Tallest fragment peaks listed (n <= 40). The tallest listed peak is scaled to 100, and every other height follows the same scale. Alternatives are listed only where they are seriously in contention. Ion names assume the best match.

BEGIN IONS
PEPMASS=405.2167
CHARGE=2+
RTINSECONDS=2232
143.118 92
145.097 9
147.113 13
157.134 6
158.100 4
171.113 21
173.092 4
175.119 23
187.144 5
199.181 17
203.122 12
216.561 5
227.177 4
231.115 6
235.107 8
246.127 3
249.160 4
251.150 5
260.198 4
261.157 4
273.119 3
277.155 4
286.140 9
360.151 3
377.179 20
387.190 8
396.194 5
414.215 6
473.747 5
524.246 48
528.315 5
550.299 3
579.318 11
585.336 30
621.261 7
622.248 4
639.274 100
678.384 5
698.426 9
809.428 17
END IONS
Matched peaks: y1 147.113, a2 203.122, b2 231.115, y2 260.198, y5 579.318, y6 678.384, parent 809.428
Call: MVMTSIK
Estimated probability: 0.90
Elemental formula: C34H64N8O10S2
Monoisotopic mass: 808.4187 Da
Mass error: +0.2 ppm
Intensity explained: 12%
Cleavages seen: 4 of 6
From protein: Isoleucine--tRNA ligase, cytoplasmic (IARS1, A0AAA9TK25)
Species: Bos taurus
Observed mass: 808.419 Da
Residues the ladder does not order: M3-S5

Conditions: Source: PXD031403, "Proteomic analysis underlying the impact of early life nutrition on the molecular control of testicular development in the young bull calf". Organism of origin: Bos taurus. The sample: material: testes parenchyma. enzyme=trypsin. Spectra from Q Exactive, fragmentation method HCD.